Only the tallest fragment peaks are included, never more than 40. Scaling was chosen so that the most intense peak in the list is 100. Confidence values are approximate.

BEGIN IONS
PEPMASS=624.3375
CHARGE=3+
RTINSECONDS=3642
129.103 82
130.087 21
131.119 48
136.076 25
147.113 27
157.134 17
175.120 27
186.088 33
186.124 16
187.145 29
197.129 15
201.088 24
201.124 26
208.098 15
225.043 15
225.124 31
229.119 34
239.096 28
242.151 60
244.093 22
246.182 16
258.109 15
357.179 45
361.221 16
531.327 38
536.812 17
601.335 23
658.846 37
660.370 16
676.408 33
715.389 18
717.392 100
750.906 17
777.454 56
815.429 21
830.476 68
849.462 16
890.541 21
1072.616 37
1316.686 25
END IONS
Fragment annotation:
y1: 175.120
int GK: 186.124
int EA: 201.088
int ID-28: 201.124
b2-17: 225.124
int ID: 229.119
b2: 242.151
int EGG: 244.093
int QE: 258.109
int LGEG: 357.179
y3: 361.221
y5: 531.327
y11(2+): 536.812
y12(2+): 601.335
y13(2+): 658.846
y6: 660.370
y14(2+): 715.389
y7: 717.392
y15(2+): 750.906
y16(2+): 815.429
y8: 830.476
y11: 1072.616
y13: 1316.686
Potential peptides:
1. IQEAIDEGGKLGEGIVSR [0.99]
Mods: none
Monoisotopic mass: 1869.9796 Da
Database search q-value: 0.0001
Species: Kuenenia stuttgartiensis

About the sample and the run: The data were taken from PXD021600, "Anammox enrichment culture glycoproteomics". Species listed for the study: Candidatus Kuenenia stuttgartensis and Candidatus Brocadia sapporoensis. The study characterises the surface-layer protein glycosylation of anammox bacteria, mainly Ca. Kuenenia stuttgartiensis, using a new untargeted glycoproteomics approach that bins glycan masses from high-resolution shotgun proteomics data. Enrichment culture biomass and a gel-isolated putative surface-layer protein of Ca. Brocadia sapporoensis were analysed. Sample conditions: material: enrichment culture biomass. The proteins were cleaved with trypsin. Setup: Q Exactive, HCD.